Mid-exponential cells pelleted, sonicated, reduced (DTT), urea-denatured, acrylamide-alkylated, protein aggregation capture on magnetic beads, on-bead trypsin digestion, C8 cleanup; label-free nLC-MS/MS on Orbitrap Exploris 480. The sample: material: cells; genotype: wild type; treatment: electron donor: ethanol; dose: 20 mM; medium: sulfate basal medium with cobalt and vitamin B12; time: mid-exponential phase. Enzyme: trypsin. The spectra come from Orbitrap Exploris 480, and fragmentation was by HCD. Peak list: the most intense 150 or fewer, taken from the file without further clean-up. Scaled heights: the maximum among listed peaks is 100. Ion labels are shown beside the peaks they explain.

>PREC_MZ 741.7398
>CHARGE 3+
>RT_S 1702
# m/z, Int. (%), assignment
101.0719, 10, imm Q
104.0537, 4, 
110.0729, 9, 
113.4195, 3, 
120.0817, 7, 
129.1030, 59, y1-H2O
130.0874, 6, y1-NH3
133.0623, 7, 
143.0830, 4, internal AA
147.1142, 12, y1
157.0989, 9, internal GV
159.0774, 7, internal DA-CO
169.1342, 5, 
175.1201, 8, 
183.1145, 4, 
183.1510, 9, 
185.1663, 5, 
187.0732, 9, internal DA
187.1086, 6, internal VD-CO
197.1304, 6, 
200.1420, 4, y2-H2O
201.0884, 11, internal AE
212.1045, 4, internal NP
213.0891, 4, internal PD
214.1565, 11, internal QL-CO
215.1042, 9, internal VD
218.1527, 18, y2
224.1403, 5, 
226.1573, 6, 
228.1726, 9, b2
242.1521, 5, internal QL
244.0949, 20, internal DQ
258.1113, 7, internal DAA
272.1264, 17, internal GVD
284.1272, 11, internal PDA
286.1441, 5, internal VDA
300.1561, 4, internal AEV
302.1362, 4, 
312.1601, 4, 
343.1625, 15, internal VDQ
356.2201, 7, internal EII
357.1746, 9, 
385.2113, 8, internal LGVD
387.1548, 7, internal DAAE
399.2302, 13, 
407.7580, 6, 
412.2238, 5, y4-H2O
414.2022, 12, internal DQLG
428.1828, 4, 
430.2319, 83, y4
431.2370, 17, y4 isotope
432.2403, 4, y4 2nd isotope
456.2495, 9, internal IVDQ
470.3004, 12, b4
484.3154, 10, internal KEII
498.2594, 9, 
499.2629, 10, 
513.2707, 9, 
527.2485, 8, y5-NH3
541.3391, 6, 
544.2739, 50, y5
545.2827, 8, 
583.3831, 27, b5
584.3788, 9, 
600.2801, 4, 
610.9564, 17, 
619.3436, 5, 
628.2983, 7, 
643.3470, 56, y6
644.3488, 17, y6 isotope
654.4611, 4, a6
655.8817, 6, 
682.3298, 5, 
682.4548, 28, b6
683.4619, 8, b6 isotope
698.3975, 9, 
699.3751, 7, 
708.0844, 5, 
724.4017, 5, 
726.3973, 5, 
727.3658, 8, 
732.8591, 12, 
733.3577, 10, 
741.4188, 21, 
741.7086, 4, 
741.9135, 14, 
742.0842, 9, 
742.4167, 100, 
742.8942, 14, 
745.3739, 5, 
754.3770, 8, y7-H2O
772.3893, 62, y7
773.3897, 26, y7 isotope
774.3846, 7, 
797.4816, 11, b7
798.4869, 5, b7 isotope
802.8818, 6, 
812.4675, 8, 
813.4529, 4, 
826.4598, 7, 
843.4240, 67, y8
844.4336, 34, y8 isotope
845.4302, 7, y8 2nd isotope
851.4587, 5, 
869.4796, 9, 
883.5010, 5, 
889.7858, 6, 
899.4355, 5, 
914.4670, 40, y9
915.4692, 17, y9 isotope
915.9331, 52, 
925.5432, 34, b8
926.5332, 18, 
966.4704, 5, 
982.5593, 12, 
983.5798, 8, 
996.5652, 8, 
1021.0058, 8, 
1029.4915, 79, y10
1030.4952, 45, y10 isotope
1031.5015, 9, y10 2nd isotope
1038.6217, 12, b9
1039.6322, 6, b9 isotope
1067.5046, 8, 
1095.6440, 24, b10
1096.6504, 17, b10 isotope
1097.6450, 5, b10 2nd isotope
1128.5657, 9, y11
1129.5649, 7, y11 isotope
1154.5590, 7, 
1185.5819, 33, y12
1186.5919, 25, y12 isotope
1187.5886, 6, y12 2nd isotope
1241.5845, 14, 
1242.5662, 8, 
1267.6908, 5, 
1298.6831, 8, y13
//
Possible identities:
- VKEIIVDQLGVDAAEVNPDAK	99%
Mods: none
Chemical formula: C97H163N25O34
Theoretical neutral mass: 2222.1794 Da
Error: +8.2 ppm
Share of listed intensity explained: 65%
Bonds covered: 17 of 20
Precursor neutral mass: 2222.198 Da